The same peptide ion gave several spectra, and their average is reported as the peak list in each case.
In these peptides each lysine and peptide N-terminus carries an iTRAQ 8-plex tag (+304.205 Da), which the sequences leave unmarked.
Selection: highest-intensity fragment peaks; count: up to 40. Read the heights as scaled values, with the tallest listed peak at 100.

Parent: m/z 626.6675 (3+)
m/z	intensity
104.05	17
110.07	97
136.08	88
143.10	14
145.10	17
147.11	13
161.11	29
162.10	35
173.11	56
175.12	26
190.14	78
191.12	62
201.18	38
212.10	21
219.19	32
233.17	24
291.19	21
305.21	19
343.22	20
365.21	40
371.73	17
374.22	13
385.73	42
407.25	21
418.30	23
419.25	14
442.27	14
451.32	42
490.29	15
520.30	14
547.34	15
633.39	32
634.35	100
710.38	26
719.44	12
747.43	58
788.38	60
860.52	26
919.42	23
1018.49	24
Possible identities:
* GSANILVMPNMEAAR, 0.99
Monoisotopic mass: 1876.9806 Da; Source protein: NADP-dependent malic enzyme (maeB, P76558); Location: 690-704
What each peak is:
b4 634.35
y7 788.38
b5 747.43
y1 175.12
b6 860.52
y9 1018.49
y8 919.42
tag ion 305.21
immonium M 104.05
b3 520.30
a5 719.44

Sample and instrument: Taxon: Escherichia coli. Method used for fragmentation: HCD.